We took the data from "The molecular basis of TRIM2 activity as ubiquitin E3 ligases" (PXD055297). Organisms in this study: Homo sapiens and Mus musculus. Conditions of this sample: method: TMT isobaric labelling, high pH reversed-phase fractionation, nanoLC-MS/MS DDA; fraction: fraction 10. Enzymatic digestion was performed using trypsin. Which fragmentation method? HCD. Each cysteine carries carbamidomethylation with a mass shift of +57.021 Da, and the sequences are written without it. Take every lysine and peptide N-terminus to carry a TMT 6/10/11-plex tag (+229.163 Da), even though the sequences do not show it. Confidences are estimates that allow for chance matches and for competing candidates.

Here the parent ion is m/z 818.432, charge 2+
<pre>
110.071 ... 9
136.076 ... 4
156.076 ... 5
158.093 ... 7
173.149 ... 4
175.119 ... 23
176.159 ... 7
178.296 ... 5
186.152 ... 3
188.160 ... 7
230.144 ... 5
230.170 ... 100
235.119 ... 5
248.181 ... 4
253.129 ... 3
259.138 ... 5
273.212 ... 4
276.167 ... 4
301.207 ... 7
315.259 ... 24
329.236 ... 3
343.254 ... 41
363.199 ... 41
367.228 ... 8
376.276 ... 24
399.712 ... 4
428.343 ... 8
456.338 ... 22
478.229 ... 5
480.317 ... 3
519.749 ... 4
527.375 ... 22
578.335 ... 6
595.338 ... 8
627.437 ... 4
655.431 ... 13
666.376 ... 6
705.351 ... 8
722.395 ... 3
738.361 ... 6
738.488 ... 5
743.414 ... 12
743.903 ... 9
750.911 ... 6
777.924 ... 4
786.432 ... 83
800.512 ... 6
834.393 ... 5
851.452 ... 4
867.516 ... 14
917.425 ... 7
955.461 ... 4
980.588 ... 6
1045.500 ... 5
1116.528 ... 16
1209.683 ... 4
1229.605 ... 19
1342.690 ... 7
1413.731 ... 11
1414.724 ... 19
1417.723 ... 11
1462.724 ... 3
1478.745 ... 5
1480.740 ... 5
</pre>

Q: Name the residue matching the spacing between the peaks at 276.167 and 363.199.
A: A gap of 87.032 fits serine (S), residue mass 87.032.

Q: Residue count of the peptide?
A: 12 residues long.

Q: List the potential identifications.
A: LLAQM[+15.9949]EINDSTR 99%

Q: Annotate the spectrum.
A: y1 (175.119); y2 (276.167); y3 (363.199); y4 (478.229); y6 (705.351); y7 (834.393); b1 (343.254); b2 (456.338); b3 (527.375); b4 (655.431); y1-NH3 (158.093); y2-NH3 (259.138); y10-CH4SO (1116.528); y11-CH4SO (1229.605); b6-CH4SO (867.516); b10-H2O (1342.690); a1 (315.259); a2 (428.343); a4 (627.437); precursor-CH4SO++ (786.432); whole tag (230.170)
Further peaks fit a co-eluting peptide: HLDACETMGNATAICSDK (3+), giving y1 (376.276); y3 (578.335); b3 (595.338); b4 (666.376); y4 (738.361); y5 (851.452)